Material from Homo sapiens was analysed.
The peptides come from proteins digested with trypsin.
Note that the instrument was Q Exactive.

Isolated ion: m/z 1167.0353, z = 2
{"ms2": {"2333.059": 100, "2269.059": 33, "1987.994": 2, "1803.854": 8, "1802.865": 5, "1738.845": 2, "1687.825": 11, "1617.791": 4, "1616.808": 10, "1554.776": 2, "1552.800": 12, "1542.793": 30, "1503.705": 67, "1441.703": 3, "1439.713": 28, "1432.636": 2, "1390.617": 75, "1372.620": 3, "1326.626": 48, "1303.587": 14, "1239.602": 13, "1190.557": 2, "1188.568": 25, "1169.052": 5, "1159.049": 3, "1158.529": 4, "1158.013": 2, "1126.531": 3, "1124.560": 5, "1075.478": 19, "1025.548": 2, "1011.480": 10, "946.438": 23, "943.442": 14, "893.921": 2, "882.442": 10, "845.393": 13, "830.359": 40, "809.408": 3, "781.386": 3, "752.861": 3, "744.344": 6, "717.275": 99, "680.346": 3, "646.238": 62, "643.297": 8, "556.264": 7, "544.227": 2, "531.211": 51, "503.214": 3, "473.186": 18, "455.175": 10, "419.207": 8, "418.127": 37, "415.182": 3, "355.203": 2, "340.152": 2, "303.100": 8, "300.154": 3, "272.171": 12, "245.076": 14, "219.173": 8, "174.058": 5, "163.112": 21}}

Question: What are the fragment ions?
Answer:
ion	m/z
y2 +PR	272.17
y3 +M[Oxidation]	419.21
y4 +H	556.26
y5 +S	643.30
y6 +T	744.34
y7 +T	845.39
y8 +T	946.44
y9 +E	1075.48
y10 +L	1188.57
y11 +D	1303.59
y12 +S	1390.62
y13 +L	1503.71
y15 +AL	1687.83
y16 +D	1802.87
b1 +[Acetyl]-M	174.06
b2 +E	303.10
b3 +D	418.13
b4 +L	531.21
b5 +D	646.24
b6 +A	717.28
b7 +L	830.36
b8 +L	943.44
y6-CH4SO	680.35
y8-CH4SO	882.44
y9-CH4SO	1011.48
y10-CH4SO	1124.56
y11-CH4SO	1239.60
y12-CH4SO	1326.63
y12-H2O	1372.62
y13-CH4SO	1439.71
y14-CH4SO	1552.80
a4	503.21
precursor-NH3^2	1158.53
precursor	2333.06
internal-ED	245.08
internal-LDA	300.15
internal-DLDA	415.18
internal-EDLD	473.19
y16 iso1	1803.85

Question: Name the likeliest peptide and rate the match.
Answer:
* [Acetyl]-MEDLDALLSDLETTTSHM[Oxidation]PR 99%

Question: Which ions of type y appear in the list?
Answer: y2, y3, y4, y5, y6, y7, y8, y9, y10, y11, y12, y13, y15 and y16.

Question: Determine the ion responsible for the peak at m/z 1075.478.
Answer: Assignment for m/z 1075.478: y9, i.e. the last 9 residues (ETTTSHMPR), charge 1+.